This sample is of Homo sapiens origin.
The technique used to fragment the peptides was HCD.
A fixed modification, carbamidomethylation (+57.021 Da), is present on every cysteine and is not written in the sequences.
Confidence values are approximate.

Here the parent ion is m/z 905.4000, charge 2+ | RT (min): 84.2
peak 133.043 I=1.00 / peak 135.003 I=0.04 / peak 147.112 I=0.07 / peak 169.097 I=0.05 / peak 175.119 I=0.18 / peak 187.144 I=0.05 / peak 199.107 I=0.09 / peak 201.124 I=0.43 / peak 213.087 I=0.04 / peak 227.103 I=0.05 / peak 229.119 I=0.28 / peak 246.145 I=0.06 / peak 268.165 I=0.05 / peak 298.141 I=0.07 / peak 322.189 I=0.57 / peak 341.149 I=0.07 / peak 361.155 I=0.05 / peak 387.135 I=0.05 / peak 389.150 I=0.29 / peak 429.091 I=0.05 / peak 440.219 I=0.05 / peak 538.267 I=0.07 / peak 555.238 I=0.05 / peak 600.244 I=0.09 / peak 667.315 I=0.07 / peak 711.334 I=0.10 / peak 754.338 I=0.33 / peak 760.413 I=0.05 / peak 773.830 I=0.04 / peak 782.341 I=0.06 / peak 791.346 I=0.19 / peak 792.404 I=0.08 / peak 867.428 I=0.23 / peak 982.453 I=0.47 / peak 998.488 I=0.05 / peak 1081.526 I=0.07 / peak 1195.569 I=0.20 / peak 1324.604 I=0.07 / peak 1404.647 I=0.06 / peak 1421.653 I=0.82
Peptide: DICPENVDISETDFR (0.99)
PTMs: only the fixed ones
Theoretical neutral mass: 1808.7887 Da
Cleavages seen: 12 of 14
From protein: Thrombospondin-1 (THBS1, P07996)
Residues: 944-958
Taxon: Homo sapiens
Order not fixed by the main ion series: D1-I2, T12-D13
Labelled peaks: 175.119 y1+, 322.189 y2+, 538.267 y4+, 667.315 y5+, 754.338 y6+, 867.428 y7+, 982.453 y8+, 1081.526 y9+, 1195.569 y10+, 1324.604 y11+, 1421.653 y12+, 711.334 y12++, 791.346 y13++, 229.119 b2+, 389.150 b3+, 1404.647 y12-NH3+, 782.341 y13-H2O++, 201.124 a2+, 361.155 a3+, 199.107 int(PE-CO), 227.103 int(PE), 341.149 int(PEN), 387.135 int(CPE), 133.043 C(cam) immonium